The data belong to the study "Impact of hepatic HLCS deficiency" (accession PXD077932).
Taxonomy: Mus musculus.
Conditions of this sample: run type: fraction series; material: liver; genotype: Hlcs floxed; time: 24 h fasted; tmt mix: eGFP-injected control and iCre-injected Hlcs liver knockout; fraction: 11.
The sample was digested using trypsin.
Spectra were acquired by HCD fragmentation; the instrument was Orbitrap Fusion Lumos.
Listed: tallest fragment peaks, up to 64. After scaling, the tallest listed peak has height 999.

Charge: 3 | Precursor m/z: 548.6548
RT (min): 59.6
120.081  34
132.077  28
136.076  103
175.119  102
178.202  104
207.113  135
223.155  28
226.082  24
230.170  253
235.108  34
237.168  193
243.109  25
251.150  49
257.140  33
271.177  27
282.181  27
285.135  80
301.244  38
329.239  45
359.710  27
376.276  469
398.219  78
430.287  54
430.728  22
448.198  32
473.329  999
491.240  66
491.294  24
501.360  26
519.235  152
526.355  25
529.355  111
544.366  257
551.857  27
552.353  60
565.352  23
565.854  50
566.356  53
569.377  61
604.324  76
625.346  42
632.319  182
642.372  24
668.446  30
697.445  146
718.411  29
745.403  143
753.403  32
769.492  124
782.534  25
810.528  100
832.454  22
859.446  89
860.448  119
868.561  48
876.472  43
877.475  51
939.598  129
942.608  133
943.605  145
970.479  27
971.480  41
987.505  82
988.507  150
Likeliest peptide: AYFHLLNQIAPK(tmt)
Certainty: 99%
Other candidates: nothing close
Error: +1.7 ppm; Bond coverage: 9 of 11; Neutral mass: 1642.943 Da; Order taken from the database: A1-Y2, F3-H4
Peaks accounted for: 376.276 = y(1), 473.329 = y(2), 237.168 = y(2)(2+), 544.366 = y(3), 235.108 = b(2), 519.235 = b(4), 632.319 = b(5), 745.403 = b(6), 859.446 = b(7), 987.505 = b(8), 526.355 = y(3)-18, 970.479 = b(8)-17, 207.113 = a(2), 491.240 = a(4), 604.324 = a(5), 223.155 = internal-HL-28, 243.109 = internal-NQ, 251.150 = internal-HL, 257.140 = internal-FH-28, 282.181 = internal-IAP, 285.135 = internal-FH, 398.219 = internal-FHL, 448.198 = internal-YFH, 120.081 = Imm-F, 136.076 = Imm-Y, 230.170 = cleaved tag